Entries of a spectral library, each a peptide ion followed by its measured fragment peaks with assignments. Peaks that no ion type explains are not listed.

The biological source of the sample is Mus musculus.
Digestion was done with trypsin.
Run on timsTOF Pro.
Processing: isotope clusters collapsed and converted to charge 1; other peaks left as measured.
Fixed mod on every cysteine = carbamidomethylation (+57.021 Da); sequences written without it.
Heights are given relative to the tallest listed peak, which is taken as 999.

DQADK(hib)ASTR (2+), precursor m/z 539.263
227.06	12	b_2-NH3
244.09	54	b_2
315.13	36	b_3
363.20	93	y_3
430.15	33	b_4
434.24	155	y_4
472.74	11	y_8-H2O(2+)
473.24	21	y_8-NH3(2+)
616.30	12	a_5
644.29	71	b_5
648.37	181	y_5
697.31	18	b_6-H2O
698.29	14	b_6-NH3
715.32	88	b_6
745.38	42	y_6-H2O
763.39	468	y_6
834.43	905	y_7
1077.52	999	prec
Conf.: 0.90

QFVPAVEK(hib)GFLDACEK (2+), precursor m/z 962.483
375.20	825	b_3
455.23	111	b_4-NH3
507.23	168	y_4
525.27	113	b_5-H2O
526.26	108	b_5-NH3
622.25	368	y_5
625.34	183	b_6-NH3
735.34	137	y_6
771.41	114	b_7
824.93	162	y_14(2+)
939.41	241	y_8
1549.75	999	y_13
1648.82	389	b_14
Conf.: 0.90